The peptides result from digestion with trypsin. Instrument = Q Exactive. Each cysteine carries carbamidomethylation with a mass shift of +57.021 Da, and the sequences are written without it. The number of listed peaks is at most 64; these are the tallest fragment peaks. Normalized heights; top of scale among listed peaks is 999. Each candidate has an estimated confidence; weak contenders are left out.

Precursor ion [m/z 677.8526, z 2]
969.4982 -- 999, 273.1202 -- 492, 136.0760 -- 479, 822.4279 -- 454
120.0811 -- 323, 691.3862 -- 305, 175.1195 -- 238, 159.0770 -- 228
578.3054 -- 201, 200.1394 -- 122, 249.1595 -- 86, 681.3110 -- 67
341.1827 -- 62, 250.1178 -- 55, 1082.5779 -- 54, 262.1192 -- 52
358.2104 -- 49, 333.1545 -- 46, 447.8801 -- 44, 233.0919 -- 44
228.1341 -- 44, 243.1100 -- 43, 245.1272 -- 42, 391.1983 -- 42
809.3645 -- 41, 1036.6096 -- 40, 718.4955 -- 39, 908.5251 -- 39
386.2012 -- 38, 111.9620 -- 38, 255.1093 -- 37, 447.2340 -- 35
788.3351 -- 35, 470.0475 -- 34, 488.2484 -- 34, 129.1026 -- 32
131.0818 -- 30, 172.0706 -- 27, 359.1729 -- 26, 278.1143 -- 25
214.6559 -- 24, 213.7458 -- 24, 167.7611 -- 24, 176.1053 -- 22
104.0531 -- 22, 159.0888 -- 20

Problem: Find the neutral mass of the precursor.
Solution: Evaluating 2 × (m/z − 1.00728) gives 1353.691 Da.

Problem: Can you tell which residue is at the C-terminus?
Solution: R = arginine.

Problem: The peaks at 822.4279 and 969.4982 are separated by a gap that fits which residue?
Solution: Taking the difference yields 147.0703, in agreement with phenylalanine (F), residue mass 147.0684.

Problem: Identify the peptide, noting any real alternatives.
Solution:
  TGNIFMINFAAR [secure]

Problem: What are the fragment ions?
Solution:
ion	m/z
imm(M)	104.0531
imm(F)	120.0811
a2	131.0818
b2	159.0770
int GN	172.0706
y1	175.1195
int NI-CO	200.1394
int NI	228.1341
a3	245.1272
b3-H2O	255.1093
int NF	262.1192
b3	273.1202
int NFA	333.1545
a4	358.2104
int MIN	359.1729
b4	386.2012
y4-NH3	447.2340
y5	578.3054
y6	691.3862
y7	822.4279
y8	969.4982
y9	1082.5779